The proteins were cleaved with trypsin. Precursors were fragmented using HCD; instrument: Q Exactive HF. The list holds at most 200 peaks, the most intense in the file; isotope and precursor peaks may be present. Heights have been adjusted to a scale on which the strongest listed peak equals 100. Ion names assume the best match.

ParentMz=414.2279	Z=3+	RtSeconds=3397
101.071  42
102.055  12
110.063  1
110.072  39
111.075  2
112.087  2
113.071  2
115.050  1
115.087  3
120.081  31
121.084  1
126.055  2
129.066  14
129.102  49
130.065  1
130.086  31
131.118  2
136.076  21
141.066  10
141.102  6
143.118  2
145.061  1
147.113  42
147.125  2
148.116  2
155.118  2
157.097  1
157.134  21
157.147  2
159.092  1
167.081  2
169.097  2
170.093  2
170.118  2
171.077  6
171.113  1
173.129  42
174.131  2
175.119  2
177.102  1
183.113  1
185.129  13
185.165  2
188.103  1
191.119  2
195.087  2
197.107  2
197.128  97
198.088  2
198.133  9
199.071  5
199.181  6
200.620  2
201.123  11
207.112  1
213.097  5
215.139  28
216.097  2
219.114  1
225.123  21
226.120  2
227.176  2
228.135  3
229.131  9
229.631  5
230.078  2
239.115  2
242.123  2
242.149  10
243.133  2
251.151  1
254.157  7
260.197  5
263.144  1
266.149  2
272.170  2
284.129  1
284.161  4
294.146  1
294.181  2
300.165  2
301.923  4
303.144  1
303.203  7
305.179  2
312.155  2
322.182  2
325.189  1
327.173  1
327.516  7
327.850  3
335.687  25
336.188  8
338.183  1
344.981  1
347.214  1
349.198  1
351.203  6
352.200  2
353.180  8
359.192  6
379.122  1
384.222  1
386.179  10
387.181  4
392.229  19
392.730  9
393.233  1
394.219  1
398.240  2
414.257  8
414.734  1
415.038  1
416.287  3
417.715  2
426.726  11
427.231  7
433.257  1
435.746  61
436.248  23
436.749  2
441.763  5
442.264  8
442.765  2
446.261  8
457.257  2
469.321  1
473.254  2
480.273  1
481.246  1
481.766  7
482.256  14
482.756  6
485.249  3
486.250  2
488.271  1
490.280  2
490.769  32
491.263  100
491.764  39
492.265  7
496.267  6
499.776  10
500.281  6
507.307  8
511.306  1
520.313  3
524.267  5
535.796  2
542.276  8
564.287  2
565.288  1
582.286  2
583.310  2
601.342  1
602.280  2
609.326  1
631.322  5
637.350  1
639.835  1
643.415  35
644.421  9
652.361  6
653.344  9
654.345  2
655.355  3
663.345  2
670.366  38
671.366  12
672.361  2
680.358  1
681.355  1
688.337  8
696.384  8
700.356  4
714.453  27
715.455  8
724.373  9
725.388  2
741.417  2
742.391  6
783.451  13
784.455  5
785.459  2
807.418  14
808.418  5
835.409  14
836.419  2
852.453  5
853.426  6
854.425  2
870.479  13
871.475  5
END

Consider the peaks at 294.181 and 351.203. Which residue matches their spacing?
The residue mass of glycine (G) is 57.021, which matches the gap of 57.022.

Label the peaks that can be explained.
101.071: Imm-Q | 102.055: a_1 | 112.087: Imm-R-17 | 120.081: Imm-F | 121.084: Imm-F+i | 129.102: y_1-18 | 130.086: y_1-17 | 136.076: Imm-Y | 147.113: y_1 | 148.116: y_1+i | 173.129: int(SL-28) | 174.131: int(SL-28)+i | 183.113: int(SL-18) | 188.103: int(QS-28) | 198.088: int(QS-18) | 201.123: int(SL) | 215.139: a_2 | 216.097: int(QS) | 225.123: b_2-18 | 242.149: int(LQ) | 243.133: b_2 | 254.157: y_4^2 | 294.181: y_2 | 327.173: y_5-17^2 | 335.687: y_5^2 | 336.188: y_5^2+i | 351.203: y_3 | 353.180: b_3-18 | 392.229: y_6^2 | 392.730: y_6^2+i | 393.233: y_6^2+2i | 433.257: int(LYR) | 435.746: y_7^2 | 436.248: y_7^2+i | 436.749: y_7^2+2i | 442.264: int(LQSL) | 490.280: y_4-17 | 490.769: y_8-18^2 | 491.263: y_8-17^2 | 491.764: y_8-17^2+i | 492.265: y_8-17^2+2i | 499.776: y_8^2 | 500.281: y_8^2+i | 507.307: y_4 | 653.344: y_5-17 | 654.345: y_5-17+i | 670.366: y_5 | 671.366: y_5+i | 783.451: y_6 | 784.455: y_6+i | 785.459: y_6+2i | 870.479: y_7 | 871.475: y_7+i

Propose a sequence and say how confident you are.
ELQSLYRGFK
Certainty: secure, 99%

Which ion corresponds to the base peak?
That peak, m/z 491.263, is y_8-17^2: the last 8 residues (QSLYRGFK), charge 2+ after loss of ammonia.

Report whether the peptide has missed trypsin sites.
Uncut after R7; total 1.

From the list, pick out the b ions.
b2.

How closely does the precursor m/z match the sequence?
The theoretical m/z is 414.2277, which gives an error of +0.6 ppm.